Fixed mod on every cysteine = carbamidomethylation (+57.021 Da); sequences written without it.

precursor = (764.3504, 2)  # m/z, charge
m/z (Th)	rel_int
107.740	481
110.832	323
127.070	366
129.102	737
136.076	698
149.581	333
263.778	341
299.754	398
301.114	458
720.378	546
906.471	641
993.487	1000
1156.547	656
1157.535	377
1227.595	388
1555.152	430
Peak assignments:
720.378  y6+
906.471  y7+
993.487  y8+
1156.547  y9+
1227.595  y10+
301.114  b3+
136.076  immonium Y
Match: DGQAYSWGFNVQR
Posterior probability: 0.90
Modified residues: none
Precursor error: -2.6 ppm
Explained intensity: 54%
Bonds covered: 5 of 12
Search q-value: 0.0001
Protein: RCC1-like domain-containing protein (ASPBRDRAFT_38459, A0A1L9UWJ0)
Residues: 463-475
Species: Aspergillus brasiliensis

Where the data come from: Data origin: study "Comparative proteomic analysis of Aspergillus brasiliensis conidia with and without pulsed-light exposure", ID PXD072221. The specimen is from Aspergillus brasiliensis CBS 101740. Conditions of this sample: strain: CBS 101740; material: conidia; treatment: pulsed light; dose: 1.24 J/cm2. Enzymatic digestion was performed using trypsin. The instrument used was Q Exactive HF.